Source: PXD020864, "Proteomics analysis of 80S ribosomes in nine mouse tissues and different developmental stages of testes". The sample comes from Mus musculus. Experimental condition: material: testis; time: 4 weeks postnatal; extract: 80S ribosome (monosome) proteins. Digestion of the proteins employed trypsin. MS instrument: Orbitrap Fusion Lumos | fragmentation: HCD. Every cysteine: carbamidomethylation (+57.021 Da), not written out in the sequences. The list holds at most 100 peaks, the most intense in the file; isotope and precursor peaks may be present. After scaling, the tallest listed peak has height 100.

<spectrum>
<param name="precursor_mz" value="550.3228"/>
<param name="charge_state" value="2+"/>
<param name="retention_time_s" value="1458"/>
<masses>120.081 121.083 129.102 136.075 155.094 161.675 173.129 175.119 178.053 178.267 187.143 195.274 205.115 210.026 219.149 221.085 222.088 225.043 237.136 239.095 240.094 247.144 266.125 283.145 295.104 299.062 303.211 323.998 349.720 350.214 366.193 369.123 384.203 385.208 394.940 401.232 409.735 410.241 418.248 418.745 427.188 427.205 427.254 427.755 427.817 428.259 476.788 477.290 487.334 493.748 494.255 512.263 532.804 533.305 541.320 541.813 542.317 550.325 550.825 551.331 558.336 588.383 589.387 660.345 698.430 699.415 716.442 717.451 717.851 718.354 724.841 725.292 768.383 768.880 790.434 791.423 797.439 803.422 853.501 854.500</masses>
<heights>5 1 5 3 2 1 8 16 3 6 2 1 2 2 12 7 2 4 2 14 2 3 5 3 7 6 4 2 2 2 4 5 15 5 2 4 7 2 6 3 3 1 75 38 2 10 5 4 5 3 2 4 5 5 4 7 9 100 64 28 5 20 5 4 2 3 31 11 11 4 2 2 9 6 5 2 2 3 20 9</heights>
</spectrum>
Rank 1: FVHQTAIKR
Conf.: firm, 99%
Mods: none
Calculated mass: 1098.6298 Da
Backbone bonds with an ion: 7 of 8
From protein: Y-box-binding protein 2 (Ybx2, Q9Z2C8)
Protein positions: 122-130
Organism: Mus musculus
Termini: one end was not made by the enzyme
Interpreted peaks:
120.08  imm. F
175.12  y1
219.15  a2
237.14  internal-VH
247.14  b2
266.13  internal-HQ
303.21  y2
349.72  y6-18(2+)
350.21  y6-17(2+)
366.19  b3-18
384.20  b3
385.21  b3 isotope
418.25  y7-18(2+)
418.75  y7-18(2+) isotope
427.25  y7(2+)
427.76  y7(2+) isotope
428.26  y7(2+) 2nd isotope
476.79  y8(2+)
477.29  y8(2+) isotope
487.33  y4
512.26  b4
541.32  parent-18(2+)
541.81  parent-17(2+)
542.32  parent-17(2+) isotope
550.33  parent(2+)
550.83  parent(2+) isotope
551.33  parent(2+) 2nd isotope
588.38  y5
589.39  y5 isotope
698.43  y6-18
699.42  y6-17
716.44  y6
717.45  y6 isotope
853.50  y7
854.50  y7 isotope